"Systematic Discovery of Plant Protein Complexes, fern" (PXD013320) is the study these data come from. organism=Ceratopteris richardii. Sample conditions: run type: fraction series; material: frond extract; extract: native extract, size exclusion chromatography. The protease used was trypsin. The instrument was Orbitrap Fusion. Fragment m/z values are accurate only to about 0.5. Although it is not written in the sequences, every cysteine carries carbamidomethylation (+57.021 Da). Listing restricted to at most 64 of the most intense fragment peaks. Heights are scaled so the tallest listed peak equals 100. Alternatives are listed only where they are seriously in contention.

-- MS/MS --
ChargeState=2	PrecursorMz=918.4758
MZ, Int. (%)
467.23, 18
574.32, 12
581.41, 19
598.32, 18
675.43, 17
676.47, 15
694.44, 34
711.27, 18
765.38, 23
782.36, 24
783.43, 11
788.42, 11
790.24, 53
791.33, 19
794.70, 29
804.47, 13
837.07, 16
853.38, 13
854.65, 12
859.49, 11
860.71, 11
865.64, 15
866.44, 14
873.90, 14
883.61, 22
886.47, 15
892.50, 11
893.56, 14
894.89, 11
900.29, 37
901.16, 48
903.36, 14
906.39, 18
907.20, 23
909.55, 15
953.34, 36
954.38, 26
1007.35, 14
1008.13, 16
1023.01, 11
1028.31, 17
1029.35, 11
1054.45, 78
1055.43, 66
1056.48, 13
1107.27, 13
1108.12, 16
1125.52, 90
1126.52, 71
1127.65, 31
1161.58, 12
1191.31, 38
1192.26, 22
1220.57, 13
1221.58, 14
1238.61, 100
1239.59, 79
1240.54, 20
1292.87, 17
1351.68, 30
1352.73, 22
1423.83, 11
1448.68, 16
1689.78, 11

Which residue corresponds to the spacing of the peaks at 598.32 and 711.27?
The gap equals 112.95 and corresponds to leucine or isoleucine (L/I), which has a residue mass of 113.08.

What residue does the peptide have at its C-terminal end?
K, lysine.

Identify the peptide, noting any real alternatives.
* EVANAILATYDTGELQK | 0.99

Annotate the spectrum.
ion	m/z
y11+	1238.61
y10+	1125.52
y11+ M+1	1239.59
y9+	1054.45
y10+ M+1	1126.52
y9+ M+1	1055.43
y7+	790.24
y8+	953.34
y12+	1351.68
y8+ M+1	954.38
b8+	782.36
b8-NH3+	765.38
y12+ M+1	1352.73
y7+ M+1	791.33
b6+	598.32
b5-H2O+	467.23
b7+	711.27
y6+	675.43
b14+	1448.68
prec-H2O++	909.55
y11-NH3+	1221.58
y11-H2O+	1220.57
y15++	804.47
y5+	574.32
b11+	1161.58
b16+	1689.78
b8+ M+1	783.43